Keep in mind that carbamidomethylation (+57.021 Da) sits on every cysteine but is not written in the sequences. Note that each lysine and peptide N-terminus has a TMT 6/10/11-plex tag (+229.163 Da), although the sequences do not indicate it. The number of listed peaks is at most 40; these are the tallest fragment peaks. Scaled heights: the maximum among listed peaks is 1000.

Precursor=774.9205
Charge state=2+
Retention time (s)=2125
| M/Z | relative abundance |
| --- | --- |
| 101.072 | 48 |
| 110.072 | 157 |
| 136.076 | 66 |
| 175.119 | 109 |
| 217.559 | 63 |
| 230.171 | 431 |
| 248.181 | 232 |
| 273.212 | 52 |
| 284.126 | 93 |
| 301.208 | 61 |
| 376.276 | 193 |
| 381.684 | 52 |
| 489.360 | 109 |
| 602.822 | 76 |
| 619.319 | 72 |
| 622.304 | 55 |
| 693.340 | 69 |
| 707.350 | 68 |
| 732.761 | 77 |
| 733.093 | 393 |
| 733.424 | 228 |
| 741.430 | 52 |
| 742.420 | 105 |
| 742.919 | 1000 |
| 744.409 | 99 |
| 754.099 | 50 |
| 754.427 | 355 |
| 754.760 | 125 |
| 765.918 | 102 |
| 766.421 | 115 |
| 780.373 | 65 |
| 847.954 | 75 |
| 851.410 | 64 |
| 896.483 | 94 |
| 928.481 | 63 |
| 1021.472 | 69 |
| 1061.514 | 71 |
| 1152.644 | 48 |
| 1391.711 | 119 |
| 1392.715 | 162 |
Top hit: AAAVSDIQELM[Oxidation]R
Conf.: very likely
Close rivals: nothing close
Modified residues: oxidation on M11
Theoretical neutral mass: 1547.8180 Da
Matched intensity: 37%
Source protein: 26S proteasome non-ATPase regulatory subunit 9 (Psmd9, Q9WTV5)
Residues: 17-28
Residues the ladder does not order: A2-D6, I7-M11
Fragment annotation: 175.119 = y1 +R, 301.208 = b1 +A, 744.409 = b6, 741.430 = y6-CH4SO, 273.212 = a1, 742.919 = precursor-CH4SO 2+, 765.918 = precursor-H2O 2+, 101.072 = immonium Q, 230.171 = tag ion, 766.421 = precursor-H2O 2+ iso1

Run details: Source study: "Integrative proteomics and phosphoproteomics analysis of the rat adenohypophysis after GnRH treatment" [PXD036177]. The sample analysed here came from Rattus norvegicus. Digestion was done with trypsin. Fragment spectra were generated by HCD and measured on Q Exactive HF.